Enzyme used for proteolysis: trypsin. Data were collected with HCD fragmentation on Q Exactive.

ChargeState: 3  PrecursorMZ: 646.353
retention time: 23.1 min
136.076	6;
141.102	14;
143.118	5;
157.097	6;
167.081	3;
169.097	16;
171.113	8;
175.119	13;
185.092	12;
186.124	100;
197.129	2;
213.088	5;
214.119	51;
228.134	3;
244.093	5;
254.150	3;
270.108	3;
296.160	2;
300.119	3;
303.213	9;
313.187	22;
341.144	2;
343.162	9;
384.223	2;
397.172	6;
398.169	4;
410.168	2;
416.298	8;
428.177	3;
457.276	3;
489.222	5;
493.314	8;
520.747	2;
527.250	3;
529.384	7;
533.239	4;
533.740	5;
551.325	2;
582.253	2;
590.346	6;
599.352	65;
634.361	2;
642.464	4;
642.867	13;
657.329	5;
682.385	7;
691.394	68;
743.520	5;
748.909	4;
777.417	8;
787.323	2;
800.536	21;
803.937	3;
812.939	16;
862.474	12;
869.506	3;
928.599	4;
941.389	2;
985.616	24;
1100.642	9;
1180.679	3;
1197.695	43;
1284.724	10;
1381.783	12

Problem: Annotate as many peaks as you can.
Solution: int. VA-CO = 143.12 | int. PS-CO = 157.10 | int. PS-H2O = 167.08 | int. VA = 171.11 | y(1) = 175.12 | int. PS = 185.09 | a(2) = 186.12 | int. DP = 213.09 | b(2) = 214.12 | int. VAG = 228.13 | int. AGD = 244.09 | int. GDP = 270.11 | b(3)-NH3 = 296.16 | int. DPS = 300.12 | y(2) = 303.21 | b(3) = 313.19 | int. AGDP = 341.14 | int. VAGD = 343.16 | b(4) = 384.22 | int. DPSP = 397.17 | int. PDGQ = 398.17 | y(3) = 416.30 | y(9)++ = 493.31 | y(4) = 529.38 | int. PSPDGQ = 582.25 | y(11)-H2O++ = 590.35 | y(11)++ = 599.35 | y(12)-NH3++ = 634.36 | y(5) = 642.46 | y(12)++ = 642.87 | y(13)-H2O++ = 682.39 | y(13)++ = 691.39 | y(6) = 743.52 | y(14)++ = 748.91 | y(15)++ = 777.42 | y(7) = 800.54 | y(16)-H2O++ = 803.94 | y(16)++ = 812.94 | y(17)++ = 862.47 | y(8) = 928.60 | y(9) = 985.62 | y(10) = 1100.64 | y(11)-NH3 = 1180.68 | y(11) = 1197.70 | y(12) = 1284.72 | y(13) = 1381.78

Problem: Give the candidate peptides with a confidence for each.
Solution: NVVAGDPSPDGQGTLLIKR, probability 0.99